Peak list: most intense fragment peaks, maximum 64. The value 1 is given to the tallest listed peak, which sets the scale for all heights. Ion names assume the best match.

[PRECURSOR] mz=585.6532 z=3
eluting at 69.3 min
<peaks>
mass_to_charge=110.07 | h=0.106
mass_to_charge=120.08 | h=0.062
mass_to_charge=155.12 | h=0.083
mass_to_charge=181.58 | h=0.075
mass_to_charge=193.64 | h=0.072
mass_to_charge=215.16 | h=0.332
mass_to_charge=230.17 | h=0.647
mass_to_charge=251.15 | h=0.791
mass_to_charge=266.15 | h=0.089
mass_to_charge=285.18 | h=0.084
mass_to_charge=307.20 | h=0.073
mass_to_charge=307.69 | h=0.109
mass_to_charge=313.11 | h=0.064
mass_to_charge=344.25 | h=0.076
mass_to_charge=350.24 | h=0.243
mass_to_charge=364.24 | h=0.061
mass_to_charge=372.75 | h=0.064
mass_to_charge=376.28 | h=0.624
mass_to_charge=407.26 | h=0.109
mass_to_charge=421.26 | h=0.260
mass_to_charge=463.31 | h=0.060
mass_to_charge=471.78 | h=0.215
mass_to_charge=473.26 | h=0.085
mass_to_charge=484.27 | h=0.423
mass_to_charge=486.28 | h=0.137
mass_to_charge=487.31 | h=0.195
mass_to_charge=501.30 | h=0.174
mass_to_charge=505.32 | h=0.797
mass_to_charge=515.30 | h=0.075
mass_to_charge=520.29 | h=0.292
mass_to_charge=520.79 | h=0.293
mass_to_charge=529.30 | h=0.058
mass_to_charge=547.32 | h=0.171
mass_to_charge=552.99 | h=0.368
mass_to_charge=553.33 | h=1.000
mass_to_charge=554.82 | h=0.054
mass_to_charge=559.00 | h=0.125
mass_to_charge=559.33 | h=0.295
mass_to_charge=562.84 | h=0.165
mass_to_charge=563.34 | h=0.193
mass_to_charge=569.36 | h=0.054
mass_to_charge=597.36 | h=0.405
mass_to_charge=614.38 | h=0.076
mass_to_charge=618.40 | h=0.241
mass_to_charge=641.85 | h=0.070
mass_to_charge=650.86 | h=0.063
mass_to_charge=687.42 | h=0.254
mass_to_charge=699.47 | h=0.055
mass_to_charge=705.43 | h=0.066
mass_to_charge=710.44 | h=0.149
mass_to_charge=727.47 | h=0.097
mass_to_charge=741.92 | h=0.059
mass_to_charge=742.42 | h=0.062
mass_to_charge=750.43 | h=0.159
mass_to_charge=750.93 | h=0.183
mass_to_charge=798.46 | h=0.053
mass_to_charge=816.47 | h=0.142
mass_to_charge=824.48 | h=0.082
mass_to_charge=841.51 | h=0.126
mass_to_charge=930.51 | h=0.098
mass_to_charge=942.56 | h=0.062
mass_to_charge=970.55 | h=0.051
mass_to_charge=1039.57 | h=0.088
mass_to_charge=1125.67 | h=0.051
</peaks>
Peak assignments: 376.28 = y1, 505.32 = y2, 618.40 = y3, 193.64 = b1++, 501.30 = b2, 251.15 = b2++, 614.38 = b3, 307.69 = b3++, 727.47 = b4, 364.24 = b4++, 841.51 = b5, 421.26 = b5++, 970.55 = b6, 487.31 = y2-H2O, 687.42 = y4-H3PO4, 816.47 = y5-H3PO4, 930.51 = y6-H3PO4, 484.27 = b2-NH3, 597.36 = b3-NH3, 710.44 = b4-NH3, 824.48 = b5-NH3, 1039.57 = b7-H3PO4, 520.29 = b7-H3PO4++, 699.47 = a4, 942.56 = a6, 552.99 = precursor-H3PO4+++, 230.17 = tag ion, 520.79 = b7-H3PO4++ M+1
First choice: [TMT6plex]-RDIINES[Phospho]IEK[TMT6plex] (confidence 99%)
PTMs: a TMT 6/10/11-plex tag on the N-terminus, phosphorylation on S7 and a TMT 6/10/11-plex tag on K10; Precursor mass error: -0.2 ppm; Explained intensity: 59%; Bond coverage: 9 of 9; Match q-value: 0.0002; Source protein: Protein transport protein SEC7, putative (PF3D7_1442900, Q8IL42); Location: 192-201; Organism: Plasmodium falciparum; Measured neutral mass: 1753.938 Da; Order not shown by the fragments: none

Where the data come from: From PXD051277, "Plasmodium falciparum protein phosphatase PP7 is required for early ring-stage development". organism=Plasmodium falciparum 3D7. Experimental condition: strain: 3D7 DiCre PP7-HA:loxP; material: schizonts (saponin-lysed parasite pellet); medium: RPMI 1640 with Albumax II in human erythrocytes; extract: SMOAC phosphopeptide enrichment, basic reversed-phase fractionation; tmt channels: vehicle (DMSO) vs rapamycin-induced PP7 disruption, 5 each; fraction: fraction 4. Digest: trypsin. Mass spectrometer: Orbitrap Eclipse. Fragmentation method: HCD.